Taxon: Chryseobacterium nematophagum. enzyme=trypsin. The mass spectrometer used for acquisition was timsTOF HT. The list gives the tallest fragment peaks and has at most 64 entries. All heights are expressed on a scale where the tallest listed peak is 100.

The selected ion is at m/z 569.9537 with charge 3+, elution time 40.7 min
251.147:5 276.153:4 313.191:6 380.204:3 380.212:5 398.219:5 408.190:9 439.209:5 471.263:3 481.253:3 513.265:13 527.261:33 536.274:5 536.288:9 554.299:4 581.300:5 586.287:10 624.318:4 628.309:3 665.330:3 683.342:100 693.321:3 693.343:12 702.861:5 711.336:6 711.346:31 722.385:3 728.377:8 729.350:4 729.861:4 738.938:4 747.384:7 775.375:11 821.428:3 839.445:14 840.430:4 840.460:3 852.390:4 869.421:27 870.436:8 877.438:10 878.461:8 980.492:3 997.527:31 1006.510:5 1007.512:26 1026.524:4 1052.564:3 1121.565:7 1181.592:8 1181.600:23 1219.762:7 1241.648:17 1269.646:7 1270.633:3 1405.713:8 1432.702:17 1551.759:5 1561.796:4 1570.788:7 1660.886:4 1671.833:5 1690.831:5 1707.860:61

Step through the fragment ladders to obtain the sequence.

The 3+ precursor at m/z 569.9537 corresponds to a neutral mass of 1706.839 Da.

Reading the y ions from the C-terminus, with water plus a proton (19.018) as the start:
y2 276.153: +257.135 = a gap that fits A + W, or E + K, or R + T (order open)
y4 586.287: +310.134 = a gap that fits F + Y (order open)
y5 683.342: +97.055 = P
y6 869.421: +186.079 = W
y7 997.527: +128.106 = K
y9 1181.600: +184.073 = a gap that fits P + S (order open)
y ion 1570.788: +389.188 = a stretch that the mass alone does not identify
Between the last y ion and the whole peptide (MH+): 137.06 = H

For the b series, read from the N-terminus and start from a proton (1.007):
b2 251.147: +250.140 = a gap that fits H + L/I (order open)
b3 398.219: +147.072 = F
b4 527.261: +129.042 = E
b5 624.318: +97.057 = P
b6 711.346: +87.028 = S
b7 839.445: +128.099 = K
b ion 1269.646: +430.201 = a stretch that the mass alone does not identify
b ion 1432.702: +163.056 = Y
Gap from the last b ion to MH+ - H2O: 257.13 = a gap that fits A + W, or E + K, or R + T (order open)

Given the precursor mass, the b ion at 251.147 and the y ion at 1570.788 break bonds that are 113.08 apart: L/I
Given the precursor mass, the b ion at 1269.646 and the y ion at 586.287 break bonds that are 147.08 apart: F

From these steps alone: HLFEPSKWPFY<257.135>. L = Leu or Ile.

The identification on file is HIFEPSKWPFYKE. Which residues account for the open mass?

The gap of 257.135 is KE, calculated 257.138.
The peptide's calculated mass is 1706.846 Da.

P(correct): 0.99
Explained peaks: 251.147 = b2; 276.153 = y2; 380.204 = b3-H2O; 398.219 = b3; 408.190 = int. PFY; 513.265 = b8(2+); 527.261 = b4; 536.288 = int. PFYK; 586.287 = y4; 624.318 = b5; 665.330 = y5-H2O; 683.342 = y5; 693.343 = b6-H2O; 711.346 = b6; 729.350 = y11(2+); 821.428 = b7-H2O; 839.445 = b7; 852.390 = y6-NH3; 869.421 = y6; 980.492 = y7-NH3; 997.527 = y7; 1007.512 = b8-H2O; 1181.600 = y9; 1241.648 = a10; 1269.646 = b10; 1432.702 = b11; 1570.788 = y12; 1707.860 = precursor